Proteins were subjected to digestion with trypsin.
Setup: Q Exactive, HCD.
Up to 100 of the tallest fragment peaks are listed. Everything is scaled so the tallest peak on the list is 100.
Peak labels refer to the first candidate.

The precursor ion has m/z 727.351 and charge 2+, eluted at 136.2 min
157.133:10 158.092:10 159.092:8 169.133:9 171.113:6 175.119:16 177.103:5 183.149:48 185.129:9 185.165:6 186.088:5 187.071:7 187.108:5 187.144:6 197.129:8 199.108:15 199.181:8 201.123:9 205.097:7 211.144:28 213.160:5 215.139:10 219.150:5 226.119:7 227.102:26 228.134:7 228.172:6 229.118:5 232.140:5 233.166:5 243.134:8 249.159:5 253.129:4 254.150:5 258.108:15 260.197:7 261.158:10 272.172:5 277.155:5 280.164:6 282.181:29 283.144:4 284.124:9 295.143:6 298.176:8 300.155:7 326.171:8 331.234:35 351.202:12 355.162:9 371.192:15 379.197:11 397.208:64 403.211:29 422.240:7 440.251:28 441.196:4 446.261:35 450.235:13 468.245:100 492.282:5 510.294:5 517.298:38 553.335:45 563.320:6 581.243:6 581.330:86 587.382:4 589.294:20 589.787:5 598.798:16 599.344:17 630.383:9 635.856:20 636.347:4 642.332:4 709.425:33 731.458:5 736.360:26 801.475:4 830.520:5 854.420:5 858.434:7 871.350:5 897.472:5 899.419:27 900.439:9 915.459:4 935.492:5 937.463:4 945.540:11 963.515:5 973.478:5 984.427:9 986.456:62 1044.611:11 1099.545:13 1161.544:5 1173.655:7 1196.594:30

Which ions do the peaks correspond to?
175.119,y1 +R
403.211,y3 +PM
589.294,y4 +W
736.360,y5 +F
899.419,y6 +Y
986.456,y7 +S
1099.545,y8 +L
1196.594,y9 +P
598.798,y9++
258.108,b3 +AGE
355.162,b4 +P
468.245,b5 +L
158.092,y1-NH3
589.787,y9-H2O++
450.235,b5-H2O
440.251,a5
280.164,internal-PLS-H2O
284.124,internal-GEP
298.176,internal-PLS
397.208,internal-GEPL
159.092,immonium W

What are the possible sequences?
AGEPLSYFWPMR
Confidence in the match: 0.99
Also possible: n/a

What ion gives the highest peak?
m/z 468.245: b5, the first 5 residues (AGEPL), charge 1+.

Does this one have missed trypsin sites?
Missed sites: 0.